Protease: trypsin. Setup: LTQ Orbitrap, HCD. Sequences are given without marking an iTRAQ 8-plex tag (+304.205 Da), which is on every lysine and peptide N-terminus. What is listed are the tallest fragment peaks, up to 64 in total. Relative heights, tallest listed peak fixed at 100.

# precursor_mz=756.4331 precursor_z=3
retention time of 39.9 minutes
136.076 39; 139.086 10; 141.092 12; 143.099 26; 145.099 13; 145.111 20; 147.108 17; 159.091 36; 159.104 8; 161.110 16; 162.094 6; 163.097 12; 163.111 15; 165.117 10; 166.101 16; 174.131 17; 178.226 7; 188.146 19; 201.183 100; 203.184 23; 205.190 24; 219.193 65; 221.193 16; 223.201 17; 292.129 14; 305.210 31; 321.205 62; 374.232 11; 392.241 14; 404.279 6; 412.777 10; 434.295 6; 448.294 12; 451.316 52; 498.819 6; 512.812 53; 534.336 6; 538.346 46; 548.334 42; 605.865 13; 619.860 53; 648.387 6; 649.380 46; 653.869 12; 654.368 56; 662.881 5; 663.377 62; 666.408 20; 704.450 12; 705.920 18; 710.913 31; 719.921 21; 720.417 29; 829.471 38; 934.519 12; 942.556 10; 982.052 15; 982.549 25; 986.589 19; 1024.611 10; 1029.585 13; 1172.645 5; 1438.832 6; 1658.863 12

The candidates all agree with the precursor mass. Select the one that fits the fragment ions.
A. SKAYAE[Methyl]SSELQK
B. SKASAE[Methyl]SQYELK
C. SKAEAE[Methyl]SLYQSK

C, peptide SKAEAE[Methyl]SLYQSK. The b and y ion matches total 4 for A, 4 for B and 17 for C.

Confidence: 90%
Ions assigned: 136.076 is imm. Y | 292.129 is internal YQ | 305.210 is cleaved tag | 392.241 is b1 | 412.777 is b2(2+) | 434.295 is y1-NH3 | 448.294 is b3(2+) | 451.316 is y1 | 512.812 is b4(2+) | 538.346 is y2 | 548.334 is b5(2+) | 619.860 is b6(2+) | 648.387 is y3-H2O | 649.380 is y3-NH3 | 654.368 is b7-H2O(2+) | 663.377 is b7(2+) | 666.408 is y3 | 710.913 is b8-H2O(2+) | 719.921 is b8(2+) | 720.417 is b8(2+) iso1 | 829.471 is y4 | 942.556 is y5 | 1024.611 is b4 | 1029.585 is y6 | 1172.645 is y7 | 1438.832 is b8